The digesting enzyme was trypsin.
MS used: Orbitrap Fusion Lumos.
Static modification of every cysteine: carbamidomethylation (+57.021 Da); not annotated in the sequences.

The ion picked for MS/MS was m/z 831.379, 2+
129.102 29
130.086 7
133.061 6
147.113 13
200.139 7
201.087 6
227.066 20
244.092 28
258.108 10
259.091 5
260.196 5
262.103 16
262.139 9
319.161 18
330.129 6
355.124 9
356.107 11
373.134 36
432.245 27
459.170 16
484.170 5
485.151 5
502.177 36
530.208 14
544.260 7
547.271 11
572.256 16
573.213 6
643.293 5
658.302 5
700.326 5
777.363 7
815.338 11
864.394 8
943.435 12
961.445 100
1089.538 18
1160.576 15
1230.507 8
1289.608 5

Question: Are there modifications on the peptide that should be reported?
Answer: Yes, this peptide has acetylation on the N-terminus.

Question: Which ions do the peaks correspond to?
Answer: 961.445 = y9, 373.134 = b3, 502.177 = b4, 129.102 = y1-H2O, 244.092 = int(DQ), 432.245 = y4, 227.066 = b2-H2O, 1089.538 = y10, 319.161 = y3, 1160.576 = y11, 530.208 = int(PSTED), 147.113 = y1, 943.435 = y9-H2O, 547.271 = y5, 356.107 = b3-NH3, 258.108 = int(QE), 262.139 = y2, 355.124 = b3-H2O, 864.394 = y8, 1230.507 = b11, 200.139 = int(AK), 130.086 = y1-NH3, 777.363 = y7, 573.213 = b5, 201.087 = int(EA), 484.170 = b4-H2O, 643.293 = int(PSTEDL), 1289.608 = y12, 485.151 = b4-NH3, 658.302 = y6-H2O

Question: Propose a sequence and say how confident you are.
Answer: (ac)-SDQEAKPSTEDLGDK (0.99)

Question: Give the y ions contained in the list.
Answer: y1, y2, y3, y4, y5, y7, y8, y9, y10, y11 and y12.

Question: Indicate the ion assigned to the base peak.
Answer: m/z 961.445 = y9; the last 9 residues (PSTEDLGDK), charge 1+.